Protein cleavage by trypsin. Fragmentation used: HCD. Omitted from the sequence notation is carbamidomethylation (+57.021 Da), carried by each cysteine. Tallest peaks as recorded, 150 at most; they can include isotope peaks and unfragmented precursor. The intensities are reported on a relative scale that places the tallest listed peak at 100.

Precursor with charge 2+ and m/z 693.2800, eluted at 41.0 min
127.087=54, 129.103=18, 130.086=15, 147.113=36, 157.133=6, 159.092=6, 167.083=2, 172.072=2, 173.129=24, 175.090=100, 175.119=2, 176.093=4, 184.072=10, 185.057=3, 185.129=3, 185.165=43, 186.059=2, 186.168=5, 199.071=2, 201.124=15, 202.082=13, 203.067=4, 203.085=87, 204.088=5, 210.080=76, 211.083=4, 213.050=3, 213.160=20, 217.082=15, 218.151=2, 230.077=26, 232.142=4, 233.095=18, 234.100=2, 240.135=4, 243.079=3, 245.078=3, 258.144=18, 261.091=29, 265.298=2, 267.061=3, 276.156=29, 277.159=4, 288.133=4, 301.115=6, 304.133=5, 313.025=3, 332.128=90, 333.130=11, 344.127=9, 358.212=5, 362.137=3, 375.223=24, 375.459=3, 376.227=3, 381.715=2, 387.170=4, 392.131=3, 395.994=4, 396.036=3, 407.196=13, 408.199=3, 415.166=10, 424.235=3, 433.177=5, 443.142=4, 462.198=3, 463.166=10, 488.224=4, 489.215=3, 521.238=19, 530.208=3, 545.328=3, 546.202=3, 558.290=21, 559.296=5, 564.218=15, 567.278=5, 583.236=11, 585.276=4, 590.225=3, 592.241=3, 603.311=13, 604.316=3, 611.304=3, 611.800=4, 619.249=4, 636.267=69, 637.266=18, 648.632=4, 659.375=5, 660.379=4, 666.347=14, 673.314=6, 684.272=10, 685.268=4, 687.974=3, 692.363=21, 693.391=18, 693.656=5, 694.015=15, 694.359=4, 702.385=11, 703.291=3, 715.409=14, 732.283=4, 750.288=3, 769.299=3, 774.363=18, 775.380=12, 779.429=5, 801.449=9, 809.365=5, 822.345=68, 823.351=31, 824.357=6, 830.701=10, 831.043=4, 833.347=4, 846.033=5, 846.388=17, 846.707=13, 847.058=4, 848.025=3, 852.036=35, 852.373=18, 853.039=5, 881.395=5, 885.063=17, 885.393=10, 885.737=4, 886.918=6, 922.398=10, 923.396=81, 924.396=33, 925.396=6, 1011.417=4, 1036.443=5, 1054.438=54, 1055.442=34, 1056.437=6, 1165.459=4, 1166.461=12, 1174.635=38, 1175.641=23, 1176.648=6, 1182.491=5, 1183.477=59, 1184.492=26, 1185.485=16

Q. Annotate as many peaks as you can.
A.
m/z 129.10: y1-H2O+
m/z 130.09: y1-NH3+
m/z 147.11: y1+
m/z 159.09: imm(W)
m/z 175.09: a2+
m/z 176.09: a2+ isotope
m/z 202.08: internal N(+0.98)N-CO
m/z 203.09: b2+
m/z 204.09: b2+ isotope
m/z 230.08: internal N(+0.98)N
m/z 233.10: internal MT
m/z 234.10: internal MT isotope
m/z 243.08: internal ME-H2O
m/z 258.14: y2-H2O+
m/z 261.09: internal ME
m/z 276.16: y2+
m/z 277.16: y2+ isotope
m/z 288.13: internal TW
m/z 304.13: a3+
m/z 332.13: b3+
m/z 333.13: b3+ isotope
m/z 344.13: internal EMT-H2O
m/z 362.14: internal EMT
m/z 392.13: internal MEM
m/z 407.20: y3+
m/z 408.20: y3+ isotope
m/z 462.20: y7++
m/z 463.17: b4+
m/z 521.24: y4+
m/z 546.20: b5-H2O+
m/z 564.22: b5+
m/z 583.24: y9-H2O++
m/z 592.24: y9++
m/z 636.27: y5+
m/z 637.27: y5+ isotope
m/z 684.27: p-H2O++
m/z 732.28: b6-H2O+
m/z 822.35: y6+
m/z 823.35: y6+ isotope
m/z 824.36: y6+ 2nd isotope
m/z 923.40: y7+
m/z 924.40: y7+ isotope
m/z 925.40: y7+ 2nd isotope
m/z 1054.44: y8+
m/z 1055.44: y8+ isotope
m/z 1056.44: y8+ 2nd isotope
m/z 1165.46: y9-H2O+
m/z 1183.48: y9+

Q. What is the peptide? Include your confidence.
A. AMEMTWN(+0.98)NMEK
Conf.: 95%

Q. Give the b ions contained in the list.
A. b2, b3, b4 and b5.